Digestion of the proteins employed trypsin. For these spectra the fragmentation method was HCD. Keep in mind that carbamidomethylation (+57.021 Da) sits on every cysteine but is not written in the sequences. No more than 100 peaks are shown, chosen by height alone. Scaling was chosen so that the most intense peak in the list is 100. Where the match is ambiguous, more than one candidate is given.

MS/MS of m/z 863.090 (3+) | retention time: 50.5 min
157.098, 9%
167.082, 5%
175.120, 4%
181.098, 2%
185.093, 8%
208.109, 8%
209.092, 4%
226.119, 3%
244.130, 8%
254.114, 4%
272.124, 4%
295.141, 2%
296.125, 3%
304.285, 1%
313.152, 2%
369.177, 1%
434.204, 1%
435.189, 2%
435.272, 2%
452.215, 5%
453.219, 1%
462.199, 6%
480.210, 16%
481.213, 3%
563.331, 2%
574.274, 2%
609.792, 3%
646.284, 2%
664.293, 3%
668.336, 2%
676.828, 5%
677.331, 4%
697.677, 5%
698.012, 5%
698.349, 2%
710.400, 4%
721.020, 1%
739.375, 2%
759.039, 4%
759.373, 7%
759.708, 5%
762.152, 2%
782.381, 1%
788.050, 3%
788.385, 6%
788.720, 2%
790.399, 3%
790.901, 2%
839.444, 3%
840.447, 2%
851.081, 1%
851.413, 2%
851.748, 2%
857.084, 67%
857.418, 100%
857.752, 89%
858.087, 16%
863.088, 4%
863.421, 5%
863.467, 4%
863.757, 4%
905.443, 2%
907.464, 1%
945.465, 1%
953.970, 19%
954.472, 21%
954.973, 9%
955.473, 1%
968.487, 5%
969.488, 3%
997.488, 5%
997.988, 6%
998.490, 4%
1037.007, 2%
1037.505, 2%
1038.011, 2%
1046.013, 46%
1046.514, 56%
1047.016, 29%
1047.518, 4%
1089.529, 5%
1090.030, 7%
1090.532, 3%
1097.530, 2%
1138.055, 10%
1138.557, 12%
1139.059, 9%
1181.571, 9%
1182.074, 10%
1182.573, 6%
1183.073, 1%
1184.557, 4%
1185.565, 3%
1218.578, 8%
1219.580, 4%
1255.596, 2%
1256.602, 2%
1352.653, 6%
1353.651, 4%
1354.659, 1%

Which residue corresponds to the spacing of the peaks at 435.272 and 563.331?
The gap amounts to 128.059; the matching residue is glutamine (Q) at residue mass 128.059.

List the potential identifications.
1. QPSPSPSPTERAPASEEEFQFLR (99%)

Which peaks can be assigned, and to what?
857.418 p-H2O^3 isotope, 857.752 p-H2O^3 2nd isotope, 857.084 p-H2O^3, 1046.514 y18^2 isotope, 1046.013 y18^2, 1047.016 y18^2 2nd isotope, 954.472 y16^2 isotope, 953.970 y16^2, 858.087 p-H2O^3 3rd isotope, 480.210 b5-NH3, 1138.557 y20^2 isotope, 1182.074 y21^2 isotope, 1138.055 y20^2, 954.973 y16^2 2nd isotope, 157.098 int(PS-CO), 1139.059 y20^2 2nd isotope, 1181.571 y21^2, 185.093 int(PS), 208.109 b2-H2O, 1218.578 b12-NH3, 1090.030 y19^2 isotope, 759.373 y20^3 isotope, 788.385 y21^3 isotope, 1182.573 y21^2 2nd isotope, 997.988 y17^2 isotope, 1352.653 y11, 676.828 y11^2, 997.488 y17^2, 1089.529 y19^2, 167.082 int(PS-H2O), 863.421 p^3 isotope, 968.487 y7, 759.708 y20^3 2nd isotope, 863.757 p^3 2nd isotope, 175.120 y1, 710.400 y5, 863.088 p^3, 1184.557 y9, 272.124 int(SPS), 1219.580 b12-NH3 isotope, 759.039 y20^3, 209.092 b2-NH3, 677.331 y11^2 isotope, 1047.518 y18^2 3rd isotope, 254.114 int(SPS-H2O), 1353.651 y11 isotope, 998.490 y17^2 2nd isotope, 1090.532 y19^2 2nd isotope, 226.119 b2, 788.050 y21^3, 481.213 b5-NH3 isotope, 969.488 y7 isotope, 296.125 b3-NH3, 839.444 y6, 664.293 b7-NH3, 609.792 b12-NH3^2, 1185.565 y9 isotope, 790.399 y13^2, 788.720 y21^3 2nd isotope, 574.274 b11-NH3^2, 1255.596 y10, 1037.505 y18-H2O^2 isotope, 1097.530 y8, 790.901 y13^2 isotope, 313.152 b3, 668.336 int(PSPTER), 840.447 y6 isotope, 435.272 y3, 295.141 b3-H2O, 1037.007 y18-H2O^2, 1038.011 y18-H2O^2 2nd isotope, 563.331 y4, 905.443 y15^2, 1256.602 y10 isotope, 1183.073 y21^2 3rd isotope, 369.177 int(PSPS), 1354.659 y11 2nd isotope, 955.473 y16^2 3rd isotope, 945.465 y16-NH3^2